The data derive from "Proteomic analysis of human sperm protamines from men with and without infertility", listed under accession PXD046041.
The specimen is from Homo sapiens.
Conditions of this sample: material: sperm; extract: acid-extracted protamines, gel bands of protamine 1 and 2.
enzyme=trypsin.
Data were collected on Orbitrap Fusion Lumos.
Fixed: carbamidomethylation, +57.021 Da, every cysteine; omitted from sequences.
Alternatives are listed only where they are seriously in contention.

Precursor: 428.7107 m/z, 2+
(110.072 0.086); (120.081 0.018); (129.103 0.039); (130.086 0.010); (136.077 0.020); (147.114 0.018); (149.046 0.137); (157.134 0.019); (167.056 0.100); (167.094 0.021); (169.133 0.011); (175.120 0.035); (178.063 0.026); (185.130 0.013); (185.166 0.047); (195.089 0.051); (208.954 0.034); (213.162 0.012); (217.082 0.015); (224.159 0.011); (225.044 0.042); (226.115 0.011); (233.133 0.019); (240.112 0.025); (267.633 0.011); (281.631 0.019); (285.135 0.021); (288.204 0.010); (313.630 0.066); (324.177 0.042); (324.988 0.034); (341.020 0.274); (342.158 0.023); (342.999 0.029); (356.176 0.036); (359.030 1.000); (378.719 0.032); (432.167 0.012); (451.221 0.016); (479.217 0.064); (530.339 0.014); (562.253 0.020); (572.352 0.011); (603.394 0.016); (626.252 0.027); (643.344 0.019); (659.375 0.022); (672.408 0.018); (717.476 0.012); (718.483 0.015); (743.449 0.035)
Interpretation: GHFHM[+15.9949]IV
Chance of being right: 0.35
Peak identities:
- 110.072: immonium H
- 313.630: b5^2
- 479.217: b4
- 195.089: b2
- 626.252: b5
- 240.112: b4^2
- 342.158: b3
- 167.094: a2
- 562.253: b5-CH4SO
- 120.081: immonium F
- 451.221: a4
- 213.162: y2-H2O